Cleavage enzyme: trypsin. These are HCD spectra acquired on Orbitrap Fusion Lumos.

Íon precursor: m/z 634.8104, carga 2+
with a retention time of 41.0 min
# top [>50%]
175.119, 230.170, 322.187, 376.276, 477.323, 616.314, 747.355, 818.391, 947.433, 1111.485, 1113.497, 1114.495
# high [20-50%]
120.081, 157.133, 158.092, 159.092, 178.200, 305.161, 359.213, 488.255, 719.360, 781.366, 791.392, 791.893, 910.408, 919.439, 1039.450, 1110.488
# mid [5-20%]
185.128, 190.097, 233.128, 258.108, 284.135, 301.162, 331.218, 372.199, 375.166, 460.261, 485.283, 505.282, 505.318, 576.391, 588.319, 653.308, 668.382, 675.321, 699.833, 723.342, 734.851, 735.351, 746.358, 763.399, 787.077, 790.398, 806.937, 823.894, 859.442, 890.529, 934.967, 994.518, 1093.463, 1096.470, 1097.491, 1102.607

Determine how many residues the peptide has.
Peptide length = 8 residues.

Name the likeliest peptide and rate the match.
(tmt)-EEQMAEFR
Est. probability: 0.99
Alternative assignments: n/a

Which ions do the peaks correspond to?
* 322.187 = y2
* 947.433 = b6
* 747.355 = b4
* 616.314 = b3
* 818.391 = b5
* 230.170 = whole tag
* 175.119 = y1
* 910.408 = y7
* 488.255 = b2
* 120.081 = imm(F)
* 919.439 = a6
* 781.366 = y6
* 359.213 = b1
* 305.161 = y2-NH3
* 719.360 = a4
* 158.092 = y1-NH3
* 588.319 = a3
* 331.218 = a1
* 460.261 = a2
* 790.398 = a5
* 653.308 = y5
* 258.108 = int. EQ